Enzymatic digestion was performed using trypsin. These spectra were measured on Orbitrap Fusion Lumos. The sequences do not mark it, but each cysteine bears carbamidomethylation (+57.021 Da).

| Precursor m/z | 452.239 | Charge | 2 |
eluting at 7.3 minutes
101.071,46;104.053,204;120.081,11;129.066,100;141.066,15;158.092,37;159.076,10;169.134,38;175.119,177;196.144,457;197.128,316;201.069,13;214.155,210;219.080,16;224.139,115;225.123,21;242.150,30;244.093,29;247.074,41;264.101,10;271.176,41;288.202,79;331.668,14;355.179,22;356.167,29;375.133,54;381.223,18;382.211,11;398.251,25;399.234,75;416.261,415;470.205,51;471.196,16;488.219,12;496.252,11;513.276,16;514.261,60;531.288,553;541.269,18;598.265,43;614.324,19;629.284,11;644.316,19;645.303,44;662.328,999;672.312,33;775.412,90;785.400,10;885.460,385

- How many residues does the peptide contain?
  A total of 7 residues.

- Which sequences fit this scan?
  QIMDQLR
P(correct): 99%

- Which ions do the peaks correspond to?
  a1 (101.071), Imm-M (104.053), y1-NH3 (158.092), y1 (175.119), a2 (214.155), MD-CO internal (219.080), b2-H2O (224.139), b2-NH3 (225.123), b2 (242.150), DQ internal (244.093), MD internal (247.074), y2-NH3 (271.176), y2 (288.202), y5^2+ (331.668), b3-H2O (355.179), b3-NH3 (356.167), MDQ internal (375.133), y3-H2O (398.251), y3-NH3 (399.234), y3 (416.261), b4-H2O (470.205), b4 (488.219), y4-H2O (513.276), y4-NH3 (514.261), y4 (531.288), b5-H2O (598.265), y5-H2O (644.316), y5-NH3 (645.303), y5 (662.328), y6 (775.412)

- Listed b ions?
  b2 and b4.